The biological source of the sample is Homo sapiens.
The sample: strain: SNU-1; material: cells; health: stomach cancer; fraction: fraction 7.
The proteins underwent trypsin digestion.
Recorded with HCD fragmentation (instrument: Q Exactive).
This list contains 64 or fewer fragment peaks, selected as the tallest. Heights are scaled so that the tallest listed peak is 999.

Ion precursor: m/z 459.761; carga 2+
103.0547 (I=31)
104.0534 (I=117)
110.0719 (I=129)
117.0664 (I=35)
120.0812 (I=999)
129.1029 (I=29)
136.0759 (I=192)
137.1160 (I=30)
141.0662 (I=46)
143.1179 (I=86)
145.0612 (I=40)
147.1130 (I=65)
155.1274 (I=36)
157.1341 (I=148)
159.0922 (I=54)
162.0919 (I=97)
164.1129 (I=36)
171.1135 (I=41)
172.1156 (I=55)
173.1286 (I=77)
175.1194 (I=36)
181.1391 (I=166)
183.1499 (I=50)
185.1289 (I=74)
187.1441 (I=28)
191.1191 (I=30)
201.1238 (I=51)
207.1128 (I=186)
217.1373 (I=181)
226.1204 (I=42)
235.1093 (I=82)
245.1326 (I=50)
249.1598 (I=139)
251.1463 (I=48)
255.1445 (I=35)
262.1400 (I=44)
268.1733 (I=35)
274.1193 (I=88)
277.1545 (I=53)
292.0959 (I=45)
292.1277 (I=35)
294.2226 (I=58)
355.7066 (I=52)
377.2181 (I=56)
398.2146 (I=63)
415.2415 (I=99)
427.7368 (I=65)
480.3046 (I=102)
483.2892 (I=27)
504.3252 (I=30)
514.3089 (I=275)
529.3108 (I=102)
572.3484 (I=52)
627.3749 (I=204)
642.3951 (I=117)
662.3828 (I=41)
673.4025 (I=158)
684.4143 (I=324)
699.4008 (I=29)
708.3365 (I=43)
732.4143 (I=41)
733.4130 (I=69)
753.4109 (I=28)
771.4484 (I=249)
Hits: {"FSGIVFSR(+6)": 0.99}
Modifications: a heavy SILAC label on R8 | Theoretical neutral mass: 917.5066 Da | Share of listed intensity explained: 48% | Protein match: Acetoacetyl-CoA synthetase (AACS, Q86V21) | Residues: 68-75 | Observed mass: 917.507 Da
Peak labels: 117.0664 = int. SG-CO | 120.0812 = Imm-F | 143.1179 = int. GI-CO | 145.0612 = int. SG | 164.1129 = y1-NH3 | 171.1135 = int. GI | 181.1391 = y1 | 207.1128 = a2 | 235.1093 = b2 | 251.1463 = y2-NH3 | 268.1733 = y2 | 274.1193 = b3-H2O | 292.1277 = b3 | 377.2181 = y7-H2O++ | 398.2146 = y3-NH3 | 415.2415 = y3 | 514.3089 = y4 | 684.4143 = y6 | 771.4484 = y7